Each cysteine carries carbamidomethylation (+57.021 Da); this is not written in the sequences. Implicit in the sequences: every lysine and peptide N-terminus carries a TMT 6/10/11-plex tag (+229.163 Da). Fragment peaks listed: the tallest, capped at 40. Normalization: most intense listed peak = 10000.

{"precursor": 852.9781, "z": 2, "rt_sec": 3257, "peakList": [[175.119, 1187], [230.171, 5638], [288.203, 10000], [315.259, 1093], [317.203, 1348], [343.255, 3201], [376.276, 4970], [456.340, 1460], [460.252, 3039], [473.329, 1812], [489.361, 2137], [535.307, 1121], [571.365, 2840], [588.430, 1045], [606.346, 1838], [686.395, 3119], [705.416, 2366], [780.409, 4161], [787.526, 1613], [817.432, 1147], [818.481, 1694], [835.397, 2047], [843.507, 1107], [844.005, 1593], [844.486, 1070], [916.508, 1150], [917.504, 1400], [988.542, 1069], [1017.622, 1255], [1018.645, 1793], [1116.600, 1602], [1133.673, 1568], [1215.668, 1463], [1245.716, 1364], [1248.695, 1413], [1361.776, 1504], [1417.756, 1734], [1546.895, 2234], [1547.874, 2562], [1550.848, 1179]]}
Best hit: SFAAVIQALDGDIR
Certainty: very strong, 99%
Runners-up: none in contention
PTMs: only the fixed ones | Chemical formula: C73[13C]4H126N19[15N]O23 | Cleavages seen: 7 of 13 | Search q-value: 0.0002 | From protein: Squalene synthase (Fdft1, Q02769) | Neutral mass: 1703.942 Da | Residues the ladder does not order: F2-A3, I6-D10, G11-D12
Fragment matches: {"y1": 175.12, "tag ion": 230.17, "y2": 288.20, "b1": 317.20, "y4": 460.25, "b3": 535.31, "b4": 606.35, "b5": 705.42, "b10": 1245.72, "b12": 1417.76}
Probable co-eluting peptide: LIDDMVAQVLK/2 at m/z 852.01, with y1 376.28, b2 456.34, y2 489.36, b3 571.37, y3 588.43, b4 686.40, y5 787.53, b5 817.43, b6 916.51

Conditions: This sample is of Rattus norvegicus origin. The sample: material: adenohypophysis; multiplexed conditions: negative control and GnRH (gonadorelin) treated. Proteolytic enzyme: trypsin. The measurements used Q Exactive HF as the mass spectrometer and HCD for fragmentation.